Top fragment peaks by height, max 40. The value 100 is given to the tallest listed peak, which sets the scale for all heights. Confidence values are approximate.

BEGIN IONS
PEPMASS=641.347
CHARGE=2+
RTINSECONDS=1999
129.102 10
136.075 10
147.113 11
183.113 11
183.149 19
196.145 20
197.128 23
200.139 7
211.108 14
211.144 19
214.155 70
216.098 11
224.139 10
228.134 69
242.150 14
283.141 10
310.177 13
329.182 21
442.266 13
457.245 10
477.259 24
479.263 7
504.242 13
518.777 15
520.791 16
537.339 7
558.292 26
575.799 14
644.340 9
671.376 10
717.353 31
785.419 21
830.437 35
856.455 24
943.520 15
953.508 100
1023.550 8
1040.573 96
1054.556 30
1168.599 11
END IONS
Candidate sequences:
1. INTPANITFYK	99%
Order taken from the database: none
Ion assignments:
129.102 y(1)-H2O+
136.075 Y immonium
147.113 y(1)+
200.139 a(2)+
211.108 b(2)-NH3+
216.098 int(NT)
228.134 b(2)+
283.141 int(PAN)
310.177 y(2)+
329.182 b(3)+
457.245 y(3)+
477.259 y(8)++
479.263 b(5)-H2O+
518.777 y(9)-H2O++
558.292 y(4)+
575.799 y(10)-H2O++
644.340 int(PANITF)
671.376 y(5)+
785.419 y(6)+
856.455 y(7)+
953.508 y(8)+
1054.556 y(9)+
1168.599 y(10)+
Apparently also in the isolation window: QIPLINVNGEGK (2+, m/z 641.36): b(2)+ 242.150, y(5)+ 504.242, y(7)+ 717.353, y(8)+ 830.437, y(9)+ 943.520, y(10)+ 1040.573

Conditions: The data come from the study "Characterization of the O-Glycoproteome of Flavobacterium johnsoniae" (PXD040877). The sample was taken from Flavobacterium johnsoniae UW101. The sample: strain: UW101; extract: SDS-PAGE gel bands, trypsin digest. The peptides result from digestion with trypsin. These spectra were measured on Orbitrap Fusion Lumos.